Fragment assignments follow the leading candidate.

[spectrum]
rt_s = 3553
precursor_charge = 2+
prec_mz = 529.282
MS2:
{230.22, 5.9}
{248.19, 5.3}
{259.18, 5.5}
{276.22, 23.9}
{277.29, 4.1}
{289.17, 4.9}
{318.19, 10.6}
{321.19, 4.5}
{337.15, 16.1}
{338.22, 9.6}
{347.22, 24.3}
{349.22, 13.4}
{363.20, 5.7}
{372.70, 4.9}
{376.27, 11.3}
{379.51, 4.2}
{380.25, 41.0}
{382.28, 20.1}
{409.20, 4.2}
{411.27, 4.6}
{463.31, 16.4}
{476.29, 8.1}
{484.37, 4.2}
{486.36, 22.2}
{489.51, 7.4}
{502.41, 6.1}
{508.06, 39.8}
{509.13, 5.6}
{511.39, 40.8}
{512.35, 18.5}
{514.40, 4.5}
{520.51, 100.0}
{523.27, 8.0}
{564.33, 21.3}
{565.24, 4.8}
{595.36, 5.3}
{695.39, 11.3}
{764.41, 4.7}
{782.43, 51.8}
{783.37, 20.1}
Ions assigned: y1 = 376.27; y2 = 463.31; y3 = 564.33; y4 = 695.39; y5 = 782.43; b2 = 276.22; b3 = 363.20; b5 = 595.36; y5-H2O = 764.41; b2-NH3 = 259.18; b4-H2O = 476.29; a2 = 248.19; precursor-H2O^2 = 520.51; y3 iso1 = 565.24; y5 iso1 = 783.37
Match: FQSMTSK[+229.1629] - secure, 99%
PTMs: a TMT 6/10/11-plex tag on K7 | Molecular formula: C43[13C]4H77N10[15N]O14S | Matched intensity: 47% | Cleavages seen: 5 of 6 | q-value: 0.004 | Protein's organism: Homo sapiens | Residues the ladder does not order: F1-Q2

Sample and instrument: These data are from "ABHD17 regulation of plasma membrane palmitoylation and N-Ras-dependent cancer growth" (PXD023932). The sample analysed here came from Homo sapiens. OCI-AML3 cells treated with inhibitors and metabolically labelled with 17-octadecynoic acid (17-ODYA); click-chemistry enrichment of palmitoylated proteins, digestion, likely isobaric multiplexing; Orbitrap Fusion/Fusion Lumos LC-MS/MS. Digestion enzyme: trypsin. Fragmented using CID. The fragment scans are low resolution (about ±0.5 m/z).